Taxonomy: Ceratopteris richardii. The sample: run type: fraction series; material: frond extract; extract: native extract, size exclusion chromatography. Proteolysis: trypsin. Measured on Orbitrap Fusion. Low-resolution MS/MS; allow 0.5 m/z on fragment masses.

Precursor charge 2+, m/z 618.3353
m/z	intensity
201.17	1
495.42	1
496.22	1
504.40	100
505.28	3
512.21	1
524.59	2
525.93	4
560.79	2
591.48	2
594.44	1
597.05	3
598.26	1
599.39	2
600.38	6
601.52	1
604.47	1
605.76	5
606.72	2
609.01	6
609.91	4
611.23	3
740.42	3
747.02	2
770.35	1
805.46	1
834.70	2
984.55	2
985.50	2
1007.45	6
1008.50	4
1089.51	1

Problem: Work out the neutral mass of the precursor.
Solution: With 1.00728 as the proton mass, (m/z − 1.00728) × 2 = 1234.656 Da.

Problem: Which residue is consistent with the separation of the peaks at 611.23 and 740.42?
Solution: The residue mass of glutamate (E) is 129.04, which matches the gap of 129.19.

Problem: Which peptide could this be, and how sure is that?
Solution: DIPGLEVEHVK
P(correct): 99%
Close rivals: none

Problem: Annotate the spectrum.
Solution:
504.40,y9++
560.79,y10++
611.23,y5
740.42,y6
1007.45,y9
1008.50,y9 iso1
1089.51,b10

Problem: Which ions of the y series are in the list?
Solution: y5, y6, y9 and y10.